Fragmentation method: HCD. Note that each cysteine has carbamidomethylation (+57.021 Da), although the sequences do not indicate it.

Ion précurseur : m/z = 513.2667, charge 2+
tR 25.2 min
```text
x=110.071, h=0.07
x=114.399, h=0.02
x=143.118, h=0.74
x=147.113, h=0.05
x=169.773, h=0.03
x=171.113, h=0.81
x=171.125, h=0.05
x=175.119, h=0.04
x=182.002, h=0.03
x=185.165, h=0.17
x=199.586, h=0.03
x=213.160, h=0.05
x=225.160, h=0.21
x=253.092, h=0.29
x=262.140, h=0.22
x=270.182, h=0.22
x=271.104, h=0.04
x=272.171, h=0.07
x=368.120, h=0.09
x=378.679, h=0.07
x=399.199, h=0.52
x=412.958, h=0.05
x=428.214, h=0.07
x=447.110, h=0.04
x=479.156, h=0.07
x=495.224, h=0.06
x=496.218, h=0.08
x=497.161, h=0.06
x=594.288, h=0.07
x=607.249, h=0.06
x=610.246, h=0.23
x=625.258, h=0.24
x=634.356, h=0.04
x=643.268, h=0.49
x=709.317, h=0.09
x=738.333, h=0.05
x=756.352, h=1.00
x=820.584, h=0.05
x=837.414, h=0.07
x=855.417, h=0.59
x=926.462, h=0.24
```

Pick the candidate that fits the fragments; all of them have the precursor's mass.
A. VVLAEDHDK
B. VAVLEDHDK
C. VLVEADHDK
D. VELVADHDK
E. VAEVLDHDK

Answer: B
Count of matched b and y ions: 5 for A, 11 for B, 5 for C, 4 for D and 7 for E.

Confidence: very high, 99%
Marked peaks: 756.352: y6, 171.113: b2, 143.118: a2, 855.417: y7, 399.199: y3, 643.268: y5, 253.092: int(DH), 625.258: y5-H2O, 926.462: y8, 270.182: b3, 262.140: y2, 185.165: int(VL-CO), 368.120: int(DHD), 496.218: y4-H2O, 837.414: y7-H2O, 378.679: y6++, 428.214: y7++, 110.071: immonium H, 497.161: int(EDHD), 495.224: int(LEDH), 147.113: y1, 213.160: int(VL)